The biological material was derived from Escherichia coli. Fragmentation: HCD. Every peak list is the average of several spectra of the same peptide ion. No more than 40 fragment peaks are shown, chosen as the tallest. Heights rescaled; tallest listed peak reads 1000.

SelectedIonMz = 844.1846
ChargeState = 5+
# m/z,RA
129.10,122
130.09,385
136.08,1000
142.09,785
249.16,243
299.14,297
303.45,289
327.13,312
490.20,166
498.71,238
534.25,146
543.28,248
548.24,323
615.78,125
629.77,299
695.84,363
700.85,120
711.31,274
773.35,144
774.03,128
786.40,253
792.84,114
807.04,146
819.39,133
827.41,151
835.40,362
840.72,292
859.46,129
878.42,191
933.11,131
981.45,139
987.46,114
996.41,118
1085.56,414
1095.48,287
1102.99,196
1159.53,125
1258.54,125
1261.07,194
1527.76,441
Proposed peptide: M[Oxidation]YGEKQENVYYYITTLNENYHM[Oxidation]PAM[Oxidation]PEGAEEGIRK - very likely
Chemical formula: C184H274N46O62S3
Theoretical neutral mass: 4215.8864 Da
Explained intensity: 62%
Cleavages seen: 13 of 34
From protein: Pyruvate dehydrogenase E1 component (aceE, P0AFG8)
Protein positions: 678-712
Protein's organism: Escherichia coli
Fragment ions:
y8	859.46
y10 +PE	1085.56
y10 2+	543.28
y13 2+ +PAM[Oxidation]	700.85
y17 2+	981.45
y19 2+ +NE	1102.99
y20 2+ +L	1159.53
y20 3+	773.35
y21 3+ +T	807.04
y22 3+ +T	840.72
y23 3+ +I	878.42
b8	996.41
b8 2+	498.71
b9 +V	1095.48
b9 2+	548.24
b10 +Y	1258.54
b10 2+	629.77
b11 2+ +Y	711.31
b12 2+ +Y	792.84
y1-H2O	129.10
y1-NH3	130.09
b8-NH3 2+	490.20
int. YY-CO	299.14
int. YY	327.13
immonium Y	136.08